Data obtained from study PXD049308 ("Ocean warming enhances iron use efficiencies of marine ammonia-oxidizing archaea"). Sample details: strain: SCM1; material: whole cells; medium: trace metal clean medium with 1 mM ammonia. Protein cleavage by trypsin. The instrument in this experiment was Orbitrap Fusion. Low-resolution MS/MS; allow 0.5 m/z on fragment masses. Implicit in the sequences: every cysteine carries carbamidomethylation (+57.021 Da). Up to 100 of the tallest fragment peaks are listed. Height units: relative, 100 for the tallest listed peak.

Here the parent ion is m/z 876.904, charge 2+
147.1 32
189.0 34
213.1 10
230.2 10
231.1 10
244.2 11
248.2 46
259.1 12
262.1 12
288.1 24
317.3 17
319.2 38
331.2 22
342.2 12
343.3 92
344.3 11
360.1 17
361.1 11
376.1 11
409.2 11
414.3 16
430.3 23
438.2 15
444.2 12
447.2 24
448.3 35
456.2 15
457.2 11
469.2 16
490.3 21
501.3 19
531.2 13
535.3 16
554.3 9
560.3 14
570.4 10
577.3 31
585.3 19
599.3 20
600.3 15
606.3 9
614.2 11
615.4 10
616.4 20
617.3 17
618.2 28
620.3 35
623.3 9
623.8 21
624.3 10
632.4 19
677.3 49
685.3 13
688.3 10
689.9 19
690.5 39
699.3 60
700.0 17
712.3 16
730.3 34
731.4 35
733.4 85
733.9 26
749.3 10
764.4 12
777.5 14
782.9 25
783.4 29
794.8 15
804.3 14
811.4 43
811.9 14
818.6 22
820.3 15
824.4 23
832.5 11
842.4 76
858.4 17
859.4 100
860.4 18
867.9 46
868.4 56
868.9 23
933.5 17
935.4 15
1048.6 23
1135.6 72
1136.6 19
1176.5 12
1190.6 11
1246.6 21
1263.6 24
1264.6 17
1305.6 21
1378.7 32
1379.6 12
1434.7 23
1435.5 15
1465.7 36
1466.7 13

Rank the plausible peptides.
- MGVSDQSDDKLEEATK 99%

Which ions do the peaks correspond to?
y13²⁺: 733.4
y10: 1135.6
a7: 677.3
y2: 248.2
prec-H2O²⁺: 867.9
y15²⁺: 811.4
y6: 690.5
y3: 319.2
y13: 1465.7
y4: 448.3
b2: 189.0
y12: 1378.7
y1: 147.1
y5: 577.3
b6: 618.2
y14²⁺: 782.9
b3: 288.1
y11: 1263.6
y9: 1048.6
b13: 1434.7
y4-H2O: 430.3
y7: 818.6
y11-NH3: 1246.6
b12: 1305.6
b5: 490.3
y10 isotope: 1136.6
y12²⁺: 689.9
y11²⁺: 632.4
y11 isotope: 1264.6
y8: 933.5
b9: 935.4
b8: 820.3
b13 isotope: 1435.5
y5-NH3: 560.3
y13 isotope: 1466.7
b11: 1176.5
y12 isotope: 1379.6
y2-H2O: 230.2
b7-NH3: 688.3

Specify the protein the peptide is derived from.
Leucine--tRNA ligase (leuS, A9A564), residues 359 to 374.

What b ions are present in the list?
b2, b3, b5, b6, b8, b9, b11, b12 and b13.

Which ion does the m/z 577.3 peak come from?
m/z 577.3 is labelled y5, which refers to the last 5 residues (EEATK), charge 1+.